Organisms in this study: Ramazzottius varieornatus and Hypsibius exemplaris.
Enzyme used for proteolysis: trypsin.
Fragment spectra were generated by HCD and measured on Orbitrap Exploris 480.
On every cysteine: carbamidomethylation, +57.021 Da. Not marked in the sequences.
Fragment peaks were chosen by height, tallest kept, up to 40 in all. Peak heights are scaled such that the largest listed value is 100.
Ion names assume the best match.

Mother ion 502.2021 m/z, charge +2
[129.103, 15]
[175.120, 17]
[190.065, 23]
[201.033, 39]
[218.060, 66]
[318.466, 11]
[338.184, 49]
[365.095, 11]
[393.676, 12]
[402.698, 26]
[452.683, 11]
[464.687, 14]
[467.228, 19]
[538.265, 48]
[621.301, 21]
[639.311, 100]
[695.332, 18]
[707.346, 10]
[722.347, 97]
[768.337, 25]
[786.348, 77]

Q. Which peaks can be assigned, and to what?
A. y1 175.120 | y2 338.184 | y3 467.228 | y4 538.265 | y5 639.311 | y6 786.348 | y6 2+ 393.676 | b2 218.060 | b3 365.095 | y5-H2O 621.301 | y6-CH4SO 722.347 | y6-H2O 768.337 | y7-H2O 2+ 464.687 | a2 190.065

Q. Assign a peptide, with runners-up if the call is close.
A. GCM[+15.9949]TAEYR (confidence 99%)

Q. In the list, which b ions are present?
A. b2 and b3.

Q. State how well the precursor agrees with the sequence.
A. Against the calculated m/z of 502.2022, the error is -0.3 ppm.